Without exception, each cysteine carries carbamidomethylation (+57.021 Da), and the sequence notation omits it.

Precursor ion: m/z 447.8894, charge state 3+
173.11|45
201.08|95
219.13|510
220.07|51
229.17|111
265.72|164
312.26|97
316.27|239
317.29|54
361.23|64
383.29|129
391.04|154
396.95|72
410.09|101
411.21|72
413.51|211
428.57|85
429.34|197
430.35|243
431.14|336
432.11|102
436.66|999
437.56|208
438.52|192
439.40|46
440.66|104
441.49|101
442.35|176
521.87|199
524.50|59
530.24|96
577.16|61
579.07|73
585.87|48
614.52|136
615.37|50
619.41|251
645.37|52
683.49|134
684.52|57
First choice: NGQHLFDFAHR, firm, 99%
PTMs: none
Chemical formula: C60H84N20O16
Theoretical neutral mass: 1340.6374 Da
Precursor error: +6.7 ppm
Intensity explained: 28%
Backbone bonds with an ion: 9 of 10
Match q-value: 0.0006
Protein match: Galectin-4 (LGALS4, P56470)
Taxon: Homo sapiens
Observed mass: 1340.646 Da
Cleavage: one end was not made by the enzyme
Peaks accounted for:
  219.13 b4^2
  265.72 y4^2
  312.26 y2
  383.29 y3
  391.04 y9^3
  396.95 y6^2
  410.09 y10^3
  521.87 y8^2
  530.24 y4
  585.87 y9^2
  614.52 y10^2
  645.37 y5

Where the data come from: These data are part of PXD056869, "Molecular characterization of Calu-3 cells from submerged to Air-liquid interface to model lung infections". Organism: Homo sapiens. Calu-3 lung epithelial cells were grown submerged (non-polarized) or at air-liquid interface (polarized) and profiled by label-free proteomics. The study asks which pathways differ between the two culture conditions and how polarization affects SARS-CoV-2 susceptibility. The sample: strain: Calu-3; material: lung epithelial cells. Enzyme: trypsin. Instrument: LTQ Orbitrap Velos; fragmentation: CID. MS2 resolution: low (0.5 m/z tolerance).